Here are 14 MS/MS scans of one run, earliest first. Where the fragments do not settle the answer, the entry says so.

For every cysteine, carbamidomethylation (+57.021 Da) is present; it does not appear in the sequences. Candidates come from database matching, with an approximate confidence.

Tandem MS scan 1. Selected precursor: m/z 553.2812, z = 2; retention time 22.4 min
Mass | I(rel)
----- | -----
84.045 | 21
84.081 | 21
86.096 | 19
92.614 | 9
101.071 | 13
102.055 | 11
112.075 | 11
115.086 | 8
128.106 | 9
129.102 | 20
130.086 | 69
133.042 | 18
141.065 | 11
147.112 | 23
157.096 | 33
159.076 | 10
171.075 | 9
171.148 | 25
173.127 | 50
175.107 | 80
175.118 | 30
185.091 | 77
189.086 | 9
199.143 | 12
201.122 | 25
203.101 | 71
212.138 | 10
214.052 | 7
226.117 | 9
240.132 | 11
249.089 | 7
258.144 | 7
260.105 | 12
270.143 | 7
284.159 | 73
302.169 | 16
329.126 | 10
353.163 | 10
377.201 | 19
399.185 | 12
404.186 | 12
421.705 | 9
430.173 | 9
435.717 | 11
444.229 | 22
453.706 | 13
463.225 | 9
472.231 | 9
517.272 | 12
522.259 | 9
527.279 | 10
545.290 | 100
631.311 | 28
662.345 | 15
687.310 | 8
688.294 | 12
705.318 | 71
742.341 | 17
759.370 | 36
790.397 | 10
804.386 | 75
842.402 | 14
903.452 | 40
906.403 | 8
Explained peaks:
147.112 → y1
377.201 → y3
545.290 → y5
705.318 → y6
353.163 → y6^2
804.386 → y7
903.452 → y8
203.101 → b2
302.169 → b3
129.102 → y1-18
130.086 → y1-17
258.144 → y2-18
527.279 → y5-18
687.310 → y6-18
688.294 → y6-17
185.091 → b2-18
284.159 → b3-18
175.107 → a2
171.148 → internal VV-28
199.143 → internal VV
260.105 → internal VC
270.143 → internal PAT
329.126 → internal CPA
399.185 → internal PATE
430.173 → internal CPAT
84.045 → E-18 immonium
84.081 → K-17 immonium
102.055 → E immonium
133.042 → C(cam) immonium
Ranked matches:
  TTVVCPATEK 99%
Likely interfering peptide: VTM[+15.9949]QNLNDR, 2+, precursor 553.77. Ions: y1 175.118, b2 201.122, y3 404.186, y4 517.272, y5 631.311, y6 759.370, y7 906.403

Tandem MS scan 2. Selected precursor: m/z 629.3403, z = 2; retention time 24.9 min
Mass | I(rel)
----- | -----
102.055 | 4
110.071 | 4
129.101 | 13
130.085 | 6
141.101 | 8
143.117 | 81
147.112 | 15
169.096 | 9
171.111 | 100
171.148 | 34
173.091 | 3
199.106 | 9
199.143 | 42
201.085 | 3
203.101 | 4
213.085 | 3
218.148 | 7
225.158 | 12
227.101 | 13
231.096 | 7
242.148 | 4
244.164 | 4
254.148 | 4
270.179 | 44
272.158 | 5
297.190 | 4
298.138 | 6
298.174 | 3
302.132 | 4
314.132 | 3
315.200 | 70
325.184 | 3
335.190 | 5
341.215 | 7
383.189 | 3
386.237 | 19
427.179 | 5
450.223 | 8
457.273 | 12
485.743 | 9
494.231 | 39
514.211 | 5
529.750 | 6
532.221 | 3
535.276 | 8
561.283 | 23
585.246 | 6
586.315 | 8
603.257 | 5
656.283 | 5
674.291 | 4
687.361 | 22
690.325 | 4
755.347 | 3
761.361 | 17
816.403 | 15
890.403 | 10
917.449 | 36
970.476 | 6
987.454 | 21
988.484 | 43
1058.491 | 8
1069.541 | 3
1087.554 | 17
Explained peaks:
147.112 → y1
218.148 → y2
315.200 → y3
386.237 → y4
457.273 → y5
586.315 → y6
687.361 → y7
816.403 → y8
917.449 → y9
988.484 → y10
1087.554 → y11
171.111 → b2
270.179 → b3
341.215 → b4
129.101 → y1-18
130.085 → y1-17
297.190 → y3-18
298.174 → y3-17
450.223 → y9-18^2
970.476 → y10-18
485.743 → y10-18^2
1069.541 → y11-18
535.276 → y11-18^2
143.117 → a2
141.101 → internal AP-28
169.096 → internal AP
173.091 → internal AT
201.085 → internal EA
203.101 → internal TE-28
213.085 → internal TE-18
231.096 → internal TE
254.148 → internal VAT-18
272.158 → internal VAT
302.132 → internal ATE
102.055 → E immonium
Ranked matches:
  AVVATETEAAPAK 99%
Likely interfering peptide: VVAPEAEPESTK, 2+, precursor 628.82. Ions: b2 199.143, y3 335.190, y5 561.283, y6 690.325, y7 761.361, y8 890.403, y9 987.454, y10 1058.491

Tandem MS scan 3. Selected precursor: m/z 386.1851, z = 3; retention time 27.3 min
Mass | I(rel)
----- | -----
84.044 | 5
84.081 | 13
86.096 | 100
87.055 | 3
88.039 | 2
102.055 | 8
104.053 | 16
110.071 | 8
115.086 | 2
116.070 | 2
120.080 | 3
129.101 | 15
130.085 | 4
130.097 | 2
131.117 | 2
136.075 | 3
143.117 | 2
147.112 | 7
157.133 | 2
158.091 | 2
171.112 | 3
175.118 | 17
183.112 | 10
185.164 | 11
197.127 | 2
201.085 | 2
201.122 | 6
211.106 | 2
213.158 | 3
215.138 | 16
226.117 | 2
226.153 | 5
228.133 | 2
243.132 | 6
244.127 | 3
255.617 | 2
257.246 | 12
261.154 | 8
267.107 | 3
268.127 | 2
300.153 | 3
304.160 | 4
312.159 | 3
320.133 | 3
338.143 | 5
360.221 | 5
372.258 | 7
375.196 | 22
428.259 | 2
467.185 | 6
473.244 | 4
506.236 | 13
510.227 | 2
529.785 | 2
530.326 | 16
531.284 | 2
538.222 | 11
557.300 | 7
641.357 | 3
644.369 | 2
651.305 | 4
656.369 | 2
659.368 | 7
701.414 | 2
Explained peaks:
175.118 → y1
304.160 → y2
375.196 → y3
506.236 → y4
201.085 → b2
338.143 → b3
467.185 → b4
538.222 → b5
651.305 → b6
158.091 → y1-17
320.133 → b3-18
510.227 → a5
267.107 → internal EH
84.044 → E-18 immonium
86.096 → L/I immonium
102.055 → E immonium
104.053 → M immonium
110.071 → H immonium
Ranked matches:
  AEHEALMAER 99%

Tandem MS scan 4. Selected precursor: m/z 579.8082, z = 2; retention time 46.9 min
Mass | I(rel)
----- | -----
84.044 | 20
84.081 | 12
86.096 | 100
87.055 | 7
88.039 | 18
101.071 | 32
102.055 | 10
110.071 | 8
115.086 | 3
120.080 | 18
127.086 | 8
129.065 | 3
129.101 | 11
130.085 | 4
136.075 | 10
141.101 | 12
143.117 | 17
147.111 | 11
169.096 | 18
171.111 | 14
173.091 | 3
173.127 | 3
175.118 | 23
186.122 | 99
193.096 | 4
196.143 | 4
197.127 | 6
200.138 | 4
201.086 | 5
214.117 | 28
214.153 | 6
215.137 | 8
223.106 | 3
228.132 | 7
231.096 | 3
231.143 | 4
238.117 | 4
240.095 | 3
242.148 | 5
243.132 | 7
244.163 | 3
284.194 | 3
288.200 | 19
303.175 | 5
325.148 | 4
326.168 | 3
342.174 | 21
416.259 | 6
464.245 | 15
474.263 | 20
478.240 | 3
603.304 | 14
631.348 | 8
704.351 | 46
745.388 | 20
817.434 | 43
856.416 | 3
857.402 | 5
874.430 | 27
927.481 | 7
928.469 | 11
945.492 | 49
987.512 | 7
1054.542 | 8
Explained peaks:
175.118 → y1
288.200 → y2
474.263 → y4
603.304 → y5
704.351 → y6
817.434 → y7
945.492 → y8
214.117 → b2
342.174 → b3
927.481 → y8-18
928.469 → y8-17
464.245 → y8-18^2
325.148 → b3-17
87.055 → a1
186.122 → a2
197.127 → internal LT-18
200.138 → internal VQ-28
214.153 → internal QL-28
215.137 → internal LT
228.132 → internal VQ
231.096 → internal TE
242.148 → internal QL
243.132 → internal EI
84.044 → E-18 immonium
86.096 → L/I immonium
101.071 → Q immonium
102.055 → E immonium
Ranked matches:
  NVQLTEGEIR 99%
Likely interfering peptide: GLIENSQLQR, 2+, precursor 579.32. Ions: b2 171.111, b3 284.194, y2 303.175, y3 416.259, y5 631.348, y6 745.388, y7 874.430, y8 987.512

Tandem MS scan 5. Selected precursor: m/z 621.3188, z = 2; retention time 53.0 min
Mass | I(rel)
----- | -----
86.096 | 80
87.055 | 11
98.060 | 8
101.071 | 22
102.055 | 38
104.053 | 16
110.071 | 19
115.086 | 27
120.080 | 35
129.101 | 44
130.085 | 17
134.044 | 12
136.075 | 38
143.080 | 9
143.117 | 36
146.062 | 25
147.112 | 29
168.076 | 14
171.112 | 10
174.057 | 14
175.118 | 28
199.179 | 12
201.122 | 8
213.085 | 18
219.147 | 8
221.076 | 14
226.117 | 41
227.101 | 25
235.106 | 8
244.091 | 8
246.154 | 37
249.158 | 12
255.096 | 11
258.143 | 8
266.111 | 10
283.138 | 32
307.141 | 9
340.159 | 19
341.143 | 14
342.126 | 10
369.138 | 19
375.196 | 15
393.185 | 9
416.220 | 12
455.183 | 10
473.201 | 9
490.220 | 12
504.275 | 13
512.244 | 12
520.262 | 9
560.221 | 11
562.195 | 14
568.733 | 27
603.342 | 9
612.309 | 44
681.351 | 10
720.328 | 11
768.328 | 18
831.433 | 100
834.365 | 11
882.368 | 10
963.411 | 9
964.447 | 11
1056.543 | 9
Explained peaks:
175.118 → y1
504.275 → y4
603.342 → y5
831.433 → y7
416.220 → y7^2
1056.543 → y9
283.138 → b3
520.262 → y9-17^2
168.076 → b2-18
266.111 → b3-17
393.185 → b4-18
101.071 → a1
612.309 → prec-18^2
86.096 → L/I immonium
102.055 → E immonium
104.053 → M immonium
Ranked matches:
  QGPQPMVEISR 99%

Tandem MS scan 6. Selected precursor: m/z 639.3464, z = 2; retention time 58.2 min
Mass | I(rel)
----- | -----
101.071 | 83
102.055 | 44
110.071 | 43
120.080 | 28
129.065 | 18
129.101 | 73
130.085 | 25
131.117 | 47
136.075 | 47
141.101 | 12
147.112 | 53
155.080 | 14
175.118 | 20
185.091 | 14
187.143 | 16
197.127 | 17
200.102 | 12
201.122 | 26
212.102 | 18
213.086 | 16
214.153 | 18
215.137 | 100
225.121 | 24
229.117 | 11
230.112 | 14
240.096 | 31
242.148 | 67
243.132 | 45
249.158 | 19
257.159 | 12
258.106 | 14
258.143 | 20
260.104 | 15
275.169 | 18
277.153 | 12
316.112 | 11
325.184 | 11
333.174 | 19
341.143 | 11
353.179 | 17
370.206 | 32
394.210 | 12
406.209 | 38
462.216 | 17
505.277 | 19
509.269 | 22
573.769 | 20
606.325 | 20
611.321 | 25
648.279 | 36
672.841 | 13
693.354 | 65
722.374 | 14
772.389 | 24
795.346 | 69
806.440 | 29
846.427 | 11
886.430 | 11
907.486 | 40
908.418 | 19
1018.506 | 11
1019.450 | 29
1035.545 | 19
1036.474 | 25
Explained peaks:
147.112 → y1
275.169 → y2
406.209 → y3
505.277 → y4
606.325 → y5
693.354 → y6
806.440 → y7
907.486 → y8
1035.545 → y9
243.132 → b2
129.101 → y1-18
130.085 → y1-17
257.159 → y2-18
258.143 → y2-17
509.269 → y9-18^2
225.121 → b2-18
353.179 → b3-18
215.137 → a2
101.071 → Q immonium
102.055 → E immonium
Ranked matches:
  LEQTLSTVMQK 90%
Likely interfering peptide: IQQIFGEEADK, 2+, precursor 639.32. Ions: b2 242.148, y3 333.174, b3 370.206, y4 462.216, y6 648.279, y7 795.346

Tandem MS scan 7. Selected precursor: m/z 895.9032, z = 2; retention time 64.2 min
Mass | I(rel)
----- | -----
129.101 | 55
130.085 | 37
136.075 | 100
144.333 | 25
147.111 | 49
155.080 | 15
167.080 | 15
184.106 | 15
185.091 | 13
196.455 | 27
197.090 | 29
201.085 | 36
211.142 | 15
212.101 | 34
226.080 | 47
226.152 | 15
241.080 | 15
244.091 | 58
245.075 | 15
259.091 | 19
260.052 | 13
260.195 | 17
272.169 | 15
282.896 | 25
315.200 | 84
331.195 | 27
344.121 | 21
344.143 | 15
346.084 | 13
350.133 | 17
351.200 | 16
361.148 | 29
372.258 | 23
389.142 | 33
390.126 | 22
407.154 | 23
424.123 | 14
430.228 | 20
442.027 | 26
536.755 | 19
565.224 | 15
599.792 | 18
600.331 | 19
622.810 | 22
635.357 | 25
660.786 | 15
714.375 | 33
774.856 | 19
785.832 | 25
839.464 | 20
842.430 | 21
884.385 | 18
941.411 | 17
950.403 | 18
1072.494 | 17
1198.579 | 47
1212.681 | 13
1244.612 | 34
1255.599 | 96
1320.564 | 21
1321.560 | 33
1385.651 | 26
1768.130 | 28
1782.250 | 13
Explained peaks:
147.111 → y1
315.200 → y3
430.228 → y4
600.331 → y6
714.375 → y7
842.430 → y8
1198.579 → y11
599.792 → y11^2
1255.599 → y12
244.091 → b2
407.154 → b3
129.101 → y1-18
130.085 → y1-17
226.080 → b2-18
389.142 → b3-18
390.126 → b3-17
155.080 → internal GP
350.133 → internal YEG
136.075 → Y immonium
Ranked matches:
  ENYEGPMQQNGLDPAK 99%

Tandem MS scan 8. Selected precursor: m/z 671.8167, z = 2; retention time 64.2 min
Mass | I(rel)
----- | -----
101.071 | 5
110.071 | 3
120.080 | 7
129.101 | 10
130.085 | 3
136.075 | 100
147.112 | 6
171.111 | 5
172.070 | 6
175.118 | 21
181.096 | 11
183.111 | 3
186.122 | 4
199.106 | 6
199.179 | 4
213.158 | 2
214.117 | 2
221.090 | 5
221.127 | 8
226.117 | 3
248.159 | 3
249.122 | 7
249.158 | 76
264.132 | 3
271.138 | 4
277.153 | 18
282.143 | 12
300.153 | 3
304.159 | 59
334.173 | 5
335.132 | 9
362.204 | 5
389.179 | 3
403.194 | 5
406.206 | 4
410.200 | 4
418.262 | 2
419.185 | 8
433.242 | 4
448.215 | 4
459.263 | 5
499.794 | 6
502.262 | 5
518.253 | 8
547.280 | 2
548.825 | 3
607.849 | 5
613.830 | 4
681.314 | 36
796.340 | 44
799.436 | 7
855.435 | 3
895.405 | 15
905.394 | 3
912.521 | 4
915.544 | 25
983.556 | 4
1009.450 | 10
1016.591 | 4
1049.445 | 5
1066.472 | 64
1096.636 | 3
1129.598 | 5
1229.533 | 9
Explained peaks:
175.118 → y1
304.159 → y2
419.185 → y3
518.253 → y4
681.314 → y5
796.340 → y6
895.405 → y7
1009.450 → y8
1066.472 → y9
1229.533 → y10
277.153 → b2
334.173 → b3
448.215 → b4
547.280 → b5
1049.445 → y9-17
249.158 → a2
172.070 → internal GN
186.122 → internal NV-28
214.117 → internal NV
221.090 → internal YG
271.138 → internal GNV
335.132 → internal YGN
136.075 → Y immonium
Ranked matches:
  LYGNVDYVDER 99%

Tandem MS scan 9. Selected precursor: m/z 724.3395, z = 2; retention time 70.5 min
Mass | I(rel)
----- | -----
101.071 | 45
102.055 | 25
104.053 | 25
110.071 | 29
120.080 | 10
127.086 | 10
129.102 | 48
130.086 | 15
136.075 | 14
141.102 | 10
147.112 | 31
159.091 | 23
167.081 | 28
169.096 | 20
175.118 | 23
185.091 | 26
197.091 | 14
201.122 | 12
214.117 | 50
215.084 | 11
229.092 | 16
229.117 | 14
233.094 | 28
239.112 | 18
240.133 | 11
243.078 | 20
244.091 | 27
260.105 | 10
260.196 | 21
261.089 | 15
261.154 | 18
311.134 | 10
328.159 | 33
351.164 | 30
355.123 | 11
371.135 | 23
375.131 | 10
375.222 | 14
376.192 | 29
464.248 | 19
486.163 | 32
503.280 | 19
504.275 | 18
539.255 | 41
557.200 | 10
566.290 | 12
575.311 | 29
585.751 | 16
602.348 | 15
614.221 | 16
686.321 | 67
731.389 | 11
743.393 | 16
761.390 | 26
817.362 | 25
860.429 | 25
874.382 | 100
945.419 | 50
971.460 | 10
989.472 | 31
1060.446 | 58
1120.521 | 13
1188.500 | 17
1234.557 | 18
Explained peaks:
147.112 → y1
260.196 → y2
375.222 → y3
503.280 → y4
602.348 → y5
731.389 → y6
860.429 → y7
989.472 → y8
1120.521 → y9
1234.557 → y10
214.117 → b2
328.159 → b3
129.102 → y1-18
130.086 → y1-17
971.460 → y8-18
197.091 → b2-17
311.134 → b3-17
375.131 → internal NME
101.071 → Q immonium
102.055 → E immonium
104.053 → M immonium
Ranked matches:
  VNNMEEEVQDLK 99%
Likely interfering peptide: EMQDAGMFYSNR, 2+, precursor 724.80. Ions: y1 175.118, b2 261.089, y3 376.192, y4 539.255, y5 686.321, y6 817.362, y7 874.382, y8 945.419, y9 1060.446, y10 1188.500

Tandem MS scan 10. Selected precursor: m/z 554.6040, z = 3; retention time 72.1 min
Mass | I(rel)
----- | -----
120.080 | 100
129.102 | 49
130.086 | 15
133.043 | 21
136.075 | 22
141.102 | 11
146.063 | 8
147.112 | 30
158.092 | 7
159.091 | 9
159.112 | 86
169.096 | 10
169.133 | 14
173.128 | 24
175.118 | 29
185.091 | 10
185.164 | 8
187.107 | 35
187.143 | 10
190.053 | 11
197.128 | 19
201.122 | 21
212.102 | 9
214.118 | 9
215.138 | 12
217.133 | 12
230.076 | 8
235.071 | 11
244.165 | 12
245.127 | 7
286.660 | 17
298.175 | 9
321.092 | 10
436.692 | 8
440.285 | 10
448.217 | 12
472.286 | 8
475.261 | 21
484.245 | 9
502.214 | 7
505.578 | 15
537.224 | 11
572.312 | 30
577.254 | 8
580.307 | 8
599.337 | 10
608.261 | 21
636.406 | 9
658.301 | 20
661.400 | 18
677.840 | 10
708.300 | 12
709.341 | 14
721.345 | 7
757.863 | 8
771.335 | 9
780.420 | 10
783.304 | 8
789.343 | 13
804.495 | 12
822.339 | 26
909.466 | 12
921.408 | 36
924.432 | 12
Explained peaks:
147.112 → y1
502.214 → y8^2
709.341 → y12^2
757.863 → y13^2
505.578 → y13^3
245.127 → b2
129.102 → y1-18
130.086 → y1-17
217.133 → a2
120.080 → F immonium
Ranked matches:
  FPSLLTHNENM[+15.9949]NTK 90%

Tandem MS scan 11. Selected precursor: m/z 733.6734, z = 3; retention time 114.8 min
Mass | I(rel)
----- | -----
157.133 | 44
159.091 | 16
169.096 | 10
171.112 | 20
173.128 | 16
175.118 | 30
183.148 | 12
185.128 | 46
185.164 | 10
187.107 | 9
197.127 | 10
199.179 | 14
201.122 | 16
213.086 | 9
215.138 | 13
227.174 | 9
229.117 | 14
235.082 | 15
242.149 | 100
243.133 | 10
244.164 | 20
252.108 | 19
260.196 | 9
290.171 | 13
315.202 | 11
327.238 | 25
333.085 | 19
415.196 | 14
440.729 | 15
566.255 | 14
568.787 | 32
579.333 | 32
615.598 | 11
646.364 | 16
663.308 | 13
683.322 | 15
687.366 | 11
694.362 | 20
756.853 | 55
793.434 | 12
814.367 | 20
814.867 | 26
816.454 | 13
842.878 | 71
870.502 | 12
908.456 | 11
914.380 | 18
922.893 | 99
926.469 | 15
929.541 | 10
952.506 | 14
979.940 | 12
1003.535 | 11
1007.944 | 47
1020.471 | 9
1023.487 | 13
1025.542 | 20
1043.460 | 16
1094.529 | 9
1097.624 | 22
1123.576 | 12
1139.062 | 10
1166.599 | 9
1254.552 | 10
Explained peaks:
175.118 → y1
579.333 → y4
290.171 → y4^2
694.362 → y5
908.456 → y7
568.787 → y9^2
683.322 → y11^2
756.853 → y12^2
814.367 → y13^2
842.878 → y14^2
922.893 → y15^2
1007.944 → y17^2
1043.460 → y18^2
185.128 → b2
242.149 → b3
1020.471 → y8-17
914.380 → y15-17^2
157.133 → a2
171.112 → internal GL
201.122 → internal VE-28
229.117 → internal VE
333.085 → internal CGD
814.867 → y13^2 13C
Ranked matches:
  LAGLCGDFNDVEVDDFRTR 99%
Likely interfering peptide: VNCADDFPNLFR, 2+, precursor 734.33. Ions: y5 646.364, y6 793.434, y8 1023.487, y10 1254.552

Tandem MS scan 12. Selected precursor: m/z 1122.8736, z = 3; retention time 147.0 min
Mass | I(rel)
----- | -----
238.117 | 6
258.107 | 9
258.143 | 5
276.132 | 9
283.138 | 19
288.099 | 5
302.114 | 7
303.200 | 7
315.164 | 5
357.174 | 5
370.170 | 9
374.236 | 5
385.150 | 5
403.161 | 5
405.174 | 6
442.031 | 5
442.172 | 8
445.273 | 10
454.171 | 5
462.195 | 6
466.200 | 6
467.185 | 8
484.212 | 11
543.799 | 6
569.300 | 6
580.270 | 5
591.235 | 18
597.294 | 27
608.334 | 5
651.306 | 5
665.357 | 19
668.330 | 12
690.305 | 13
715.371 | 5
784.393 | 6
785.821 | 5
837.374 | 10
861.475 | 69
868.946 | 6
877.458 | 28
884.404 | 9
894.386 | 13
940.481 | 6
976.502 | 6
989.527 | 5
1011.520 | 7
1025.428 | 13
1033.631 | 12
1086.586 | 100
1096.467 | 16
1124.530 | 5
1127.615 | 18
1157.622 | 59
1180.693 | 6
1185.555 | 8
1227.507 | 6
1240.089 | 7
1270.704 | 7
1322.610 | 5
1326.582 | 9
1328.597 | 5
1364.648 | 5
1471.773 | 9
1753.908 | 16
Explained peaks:
303.200 → y3
374.236 → y4
445.273 → y5
608.334 → y6
665.357 → y7
861.475 → y9
989.527 → y10
1086.586 → y11
543.799 → y11^2
1157.622 → y12
1270.704 → y13
1471.773 → y15
1753.908 → y18
877.458 → y18^2
462.195 → b4
591.235 → b5
690.305 → b6
837.374 → b7
894.386 → b8
1025.428 → b9
1096.467 → b10
1227.507 → b11
1326.582 → b12
868.946 → y18-17^2
258.107 → internal QE
258.143 → internal VTG
276.132 → internal FQ
283.138 → internal PGQ
315.164 → internal SNI
357.174 → internal QEV
370.170 → internal PGQS
405.174 → internal FQE
484.212 → internal PGQSN
597.294 → internal PGQSNI
Ranked matches:
  DAFQEVFGMAMVTGEPGQSNIAPQPVGYAAGVK 99%

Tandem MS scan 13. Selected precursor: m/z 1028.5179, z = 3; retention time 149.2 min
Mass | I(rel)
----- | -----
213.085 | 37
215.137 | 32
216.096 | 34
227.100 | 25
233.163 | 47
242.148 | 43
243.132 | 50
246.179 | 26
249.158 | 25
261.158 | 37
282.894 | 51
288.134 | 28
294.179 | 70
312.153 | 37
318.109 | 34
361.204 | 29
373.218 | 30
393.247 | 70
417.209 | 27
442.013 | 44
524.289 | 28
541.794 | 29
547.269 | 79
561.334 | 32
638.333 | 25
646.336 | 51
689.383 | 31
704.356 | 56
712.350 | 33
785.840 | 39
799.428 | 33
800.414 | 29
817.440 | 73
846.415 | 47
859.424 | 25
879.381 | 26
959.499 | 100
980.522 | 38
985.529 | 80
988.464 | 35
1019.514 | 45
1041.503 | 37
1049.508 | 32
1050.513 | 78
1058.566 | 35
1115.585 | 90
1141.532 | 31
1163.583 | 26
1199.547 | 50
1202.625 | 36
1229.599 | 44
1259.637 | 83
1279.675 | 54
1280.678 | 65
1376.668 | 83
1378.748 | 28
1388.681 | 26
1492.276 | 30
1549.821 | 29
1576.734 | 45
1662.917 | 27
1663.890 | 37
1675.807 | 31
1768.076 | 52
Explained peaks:
246.179 → y2
361.204 → y3
547.269 → y5
646.336 → y6
846.415 → y8
959.499 → y9
1058.566 → y10
1115.585 → y11
1202.625 → y12
1259.637 → y13
1388.681 → y14
1576.734 → y16
800.414 → b7
1049.508 → y21-18^2
294.179 → internal PPV
318.109 → internal GME
393.247 → internal PPVV
561.334 → internal PAPPVV
Ranked matches:
  [-17.0265]-QGLYELLPAPPVVM[+15.9949]GMEGSGVIEAVGEDVK 80%
  [-17.0265]-QGLYELLPAPPVVMGM[+15.9949]EGSGVIEAVGEDVK 10%

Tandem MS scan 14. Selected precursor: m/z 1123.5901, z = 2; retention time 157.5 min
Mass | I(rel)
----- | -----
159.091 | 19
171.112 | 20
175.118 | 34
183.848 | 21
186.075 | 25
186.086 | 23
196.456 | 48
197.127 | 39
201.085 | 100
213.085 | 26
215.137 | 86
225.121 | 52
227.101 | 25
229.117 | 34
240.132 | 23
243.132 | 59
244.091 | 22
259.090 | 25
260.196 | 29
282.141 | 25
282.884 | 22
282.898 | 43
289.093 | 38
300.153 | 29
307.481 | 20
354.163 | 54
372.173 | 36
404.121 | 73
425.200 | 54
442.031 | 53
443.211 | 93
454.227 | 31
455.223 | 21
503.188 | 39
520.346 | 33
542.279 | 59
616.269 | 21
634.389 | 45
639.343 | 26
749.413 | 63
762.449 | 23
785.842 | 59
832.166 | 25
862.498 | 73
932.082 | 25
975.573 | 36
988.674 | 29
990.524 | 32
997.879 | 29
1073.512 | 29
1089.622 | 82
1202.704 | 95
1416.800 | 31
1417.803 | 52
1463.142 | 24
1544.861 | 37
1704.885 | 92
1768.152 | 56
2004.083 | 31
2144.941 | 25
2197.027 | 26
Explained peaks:
260.196 → y2
520.346 → y4
634.389 → y5
749.413 → y6
862.498 → y7
975.573 → y8
1089.622 → y9
1202.704 → y10
1416.800 → y12
1544.861 → y13
1704.885 → y14
243.132 → b2
372.173 → b3
443.211 → b4
542.279 → b5
225.121 → b2-18
354.163 → b3-18
425.200 → b4-18
215.137 → a2
171.112 → internal AV
201.085 → internal EA
229.117 → internal LD
244.091 → internal QD
282.141 → internal EAV-18
289.093 → internal CQ
300.153 → internal EAV
404.121 → internal CQD
503.188 → internal VCQD
1417.803 → y12 13C
Ranked matches:
  ELEAVCQDVLNLLDNFLIK 99%

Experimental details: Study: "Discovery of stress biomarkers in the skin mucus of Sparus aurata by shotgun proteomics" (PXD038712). The analysed material came from Sparus aurata. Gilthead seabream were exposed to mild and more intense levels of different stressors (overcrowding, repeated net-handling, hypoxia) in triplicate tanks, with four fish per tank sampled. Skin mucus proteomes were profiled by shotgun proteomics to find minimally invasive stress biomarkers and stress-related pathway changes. Skin mucus diluted, solubilised with DTT/EDTA buffer, cleaned up with a 2D clean-up kit, SP3 preparation, trypsin/LysC digestion; nanoLC C18 (50 cm) on Q Exactive, positive DDA top-10 HCD. For digestion, trypsin was used. Spectra were acquired on Q Exactive.